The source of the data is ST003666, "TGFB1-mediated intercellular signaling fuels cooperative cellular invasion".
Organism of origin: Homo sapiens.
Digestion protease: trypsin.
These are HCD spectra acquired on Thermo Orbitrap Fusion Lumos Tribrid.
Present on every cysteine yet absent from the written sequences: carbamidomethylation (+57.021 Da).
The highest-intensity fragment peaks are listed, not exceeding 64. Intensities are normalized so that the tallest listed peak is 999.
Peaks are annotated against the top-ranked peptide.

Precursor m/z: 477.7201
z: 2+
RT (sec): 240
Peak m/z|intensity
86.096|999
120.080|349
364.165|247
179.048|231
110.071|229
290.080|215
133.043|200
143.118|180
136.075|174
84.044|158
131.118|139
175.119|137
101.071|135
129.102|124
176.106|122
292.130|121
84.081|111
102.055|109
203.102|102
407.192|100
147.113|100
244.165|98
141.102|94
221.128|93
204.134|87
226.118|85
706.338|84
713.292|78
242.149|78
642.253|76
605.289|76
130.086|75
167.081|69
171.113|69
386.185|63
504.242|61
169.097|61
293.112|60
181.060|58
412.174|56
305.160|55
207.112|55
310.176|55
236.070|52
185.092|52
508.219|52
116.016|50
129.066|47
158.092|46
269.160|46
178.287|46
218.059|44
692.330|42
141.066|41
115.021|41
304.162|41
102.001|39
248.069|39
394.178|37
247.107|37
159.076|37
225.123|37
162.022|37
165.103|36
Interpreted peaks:
ion	m/z
y1 +K	147.11
y2 +G	204.13
y3 +C	364.17
y5 +YD	642.25
y6 +A	713.29
b2 +IQ	242.15
y1-18	129.10
y1-17	130.09
y7-18^2	412.17
b2-17	225.12
immonium Q-17	84.04
immonium K-17	84.08
immonium L/I	86.10
immonium Q	101.07
immonium C(cam)	133.04
immonium Y	136.08
Sequence: IQAYDCGK, very high, 98%
Modifications: only the fixed ones | Formula: C40H63N11O14S | Monoisotopic mass: 953.4277 Da | Mass error: -2.1 ppm | Matched intensity: 40% | Bond coverage: 5 of 7 | Protein match: Calsyntenin-1 (CLSTN1, O94985) | Location: 128-135 | Species: Homo sapiens | Termini: one end was not made by the enzyme | Residues whose order the peaks leave open: I1-Q2, Y4-D5